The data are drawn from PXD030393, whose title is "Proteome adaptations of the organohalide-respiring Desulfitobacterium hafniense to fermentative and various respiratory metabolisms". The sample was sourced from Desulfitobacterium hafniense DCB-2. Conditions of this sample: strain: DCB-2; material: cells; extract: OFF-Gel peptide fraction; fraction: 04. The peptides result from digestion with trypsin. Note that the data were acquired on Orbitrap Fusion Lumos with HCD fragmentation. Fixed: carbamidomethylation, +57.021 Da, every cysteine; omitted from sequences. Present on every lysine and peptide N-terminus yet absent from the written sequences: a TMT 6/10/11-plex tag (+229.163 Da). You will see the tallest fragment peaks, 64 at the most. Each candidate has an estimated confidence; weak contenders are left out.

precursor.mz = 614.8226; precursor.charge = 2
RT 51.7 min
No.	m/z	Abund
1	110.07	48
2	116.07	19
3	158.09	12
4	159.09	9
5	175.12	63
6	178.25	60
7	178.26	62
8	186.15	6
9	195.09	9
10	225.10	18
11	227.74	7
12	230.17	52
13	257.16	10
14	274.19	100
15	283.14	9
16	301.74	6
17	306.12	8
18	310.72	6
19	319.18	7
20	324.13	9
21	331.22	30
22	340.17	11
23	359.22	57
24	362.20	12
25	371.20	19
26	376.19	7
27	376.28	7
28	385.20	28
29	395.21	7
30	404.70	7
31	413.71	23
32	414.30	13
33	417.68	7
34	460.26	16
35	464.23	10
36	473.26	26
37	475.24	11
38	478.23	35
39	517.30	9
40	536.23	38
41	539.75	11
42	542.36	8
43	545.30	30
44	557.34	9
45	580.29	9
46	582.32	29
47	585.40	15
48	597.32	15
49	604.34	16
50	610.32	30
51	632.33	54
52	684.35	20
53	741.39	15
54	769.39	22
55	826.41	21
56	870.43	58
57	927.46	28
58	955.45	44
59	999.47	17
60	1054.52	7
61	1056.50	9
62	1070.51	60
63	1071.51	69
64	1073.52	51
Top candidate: EWSHGEVR (confident, 99%)
PTMs: only the fixed ones
Calculated monoisotopic mass: 1227.6199 Da
Precursor mass error: +8.7 ppm
Share of listed intensity explained: 58%
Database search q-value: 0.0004
Stretches of unproven order: none
Identified fragments:
- Imm-H, 110.07
- y1-NH3, 158.09
- Imm-W, 159.09
- y1, 175.12
- HG internal, 195.09
- SH internal, 225.10
- cleaved tag, 230.17
- y2-NH3, 257.16
- y2, 274.19
- HGE-H2O internal, 306.12
- HGE internal, 324.13
- a1, 331.22
- b1, 359.22
- b4-H2O^2+, 376.19
- b4^2+, 385.20
- b5-H2O^2+, 404.70
- b5^2+, 413.71
- y4, 460.26
- b6^2+, 478.23
- a2, 517.30
- b2, 545.30
- y5-NH3, 580.29
- y5, 597.32
- a3, 604.34
- b3, 632.33
- y6, 684.35
- a4, 741.39
- b4, 769.39
- b5, 826.41
- y7, 870.43
- a6, 927.46
- b6, 955.45
- b7, 1054.52